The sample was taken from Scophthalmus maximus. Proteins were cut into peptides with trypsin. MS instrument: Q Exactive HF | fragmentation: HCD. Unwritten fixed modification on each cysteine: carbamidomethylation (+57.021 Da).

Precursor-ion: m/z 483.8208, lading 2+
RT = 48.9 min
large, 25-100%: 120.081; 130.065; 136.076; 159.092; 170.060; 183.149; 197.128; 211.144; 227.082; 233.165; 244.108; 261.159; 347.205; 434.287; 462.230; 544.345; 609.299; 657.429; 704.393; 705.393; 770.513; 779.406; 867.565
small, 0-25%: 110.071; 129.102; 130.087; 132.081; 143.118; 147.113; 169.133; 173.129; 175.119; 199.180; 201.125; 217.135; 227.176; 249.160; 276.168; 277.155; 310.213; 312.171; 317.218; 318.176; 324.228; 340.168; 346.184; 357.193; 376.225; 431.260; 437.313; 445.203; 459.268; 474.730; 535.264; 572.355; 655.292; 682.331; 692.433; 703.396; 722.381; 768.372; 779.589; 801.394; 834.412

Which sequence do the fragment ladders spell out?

The precursor at m/z 483.8208, charge 2+, has a neutral mass of 965.627 Da.

The y ladder begins at 19.018 (water plus a proton) and is read from the C-terminus:
y1 147.113: +128.095 = K
y2 261.159: +114.046 = N
y3 318.176: +57.017 = G
y4 431.260: +113.084 = L/I
y5 544.345: +113.085 = L/I
y6 657.429: +113.084 = L/I
y7 770.513: +113.084 = L/I
y8 867.565: +97.052 = P
Subtracting the last y ion from MH+: 99.07 = V

b series (read from the N-terminus; start 1.007, a proton):
b2 197.128: +196.121 = a gap (could be P + V, in either order)
b3 310.213: +113.085 = L/I

We match the spectrum to VPILILGNK, calculated mass 965.627 Da. The mass differences alone cannot distinguish L from I.

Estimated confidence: high
Ion assignments:
129.10 y1-H2O
130.09 y1-NH3
147.11 y1
169.13 a2
197.13 b2
261.16 y2
310.21 b3
318.18 y3
324.23 internal-PIL
431.26 y4
434.29 y8^2
437.31 internal-PILI
544.35 y5
657.43 y6
770.51 y7
867.57 y8